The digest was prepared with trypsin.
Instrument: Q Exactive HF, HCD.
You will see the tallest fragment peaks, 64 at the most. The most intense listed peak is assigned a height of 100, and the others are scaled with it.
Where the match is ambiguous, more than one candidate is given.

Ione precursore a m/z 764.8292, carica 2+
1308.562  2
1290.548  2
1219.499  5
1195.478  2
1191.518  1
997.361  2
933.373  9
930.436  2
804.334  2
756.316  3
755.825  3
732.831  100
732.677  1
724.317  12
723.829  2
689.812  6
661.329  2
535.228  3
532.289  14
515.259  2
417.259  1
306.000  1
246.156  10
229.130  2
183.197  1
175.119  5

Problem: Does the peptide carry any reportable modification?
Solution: Reportable modification: yes; oxidation on M7 and carbamidomethylation on C9.

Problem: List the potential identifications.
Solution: RLFDEGM[+15.9949]EC[+57.0215]EAR, confident

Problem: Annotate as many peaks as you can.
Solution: [(732.831, "parent-CH4SO 2+"), (532.289, "b4"), (246.156, "y2"), (933.373, "y8-CH4SO"), (175.119, "y1"), (1219.499, "b10-CH4SO"), (535.228, "y4"), (755.825, "parent-H2O 2+"), (756.316, "parent-NH3 2+"), (804.334, "y7-CH4SO"), (661.329, "b5"), (997.361, "y8"), (515.259, "b4-NH3"), (229.130, "y2-NH3"), (417.259, "b3")]

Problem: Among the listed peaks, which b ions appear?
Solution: b3, b4 and b5.

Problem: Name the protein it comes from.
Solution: Uncharacterized protein (CD630_15810, Q186D6), residues 123 to 134.

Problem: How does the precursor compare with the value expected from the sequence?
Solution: The m/z should be 764.8296 in theory, so the error is -0.5 ppm.

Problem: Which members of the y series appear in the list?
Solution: y1, y2, y4 and y8.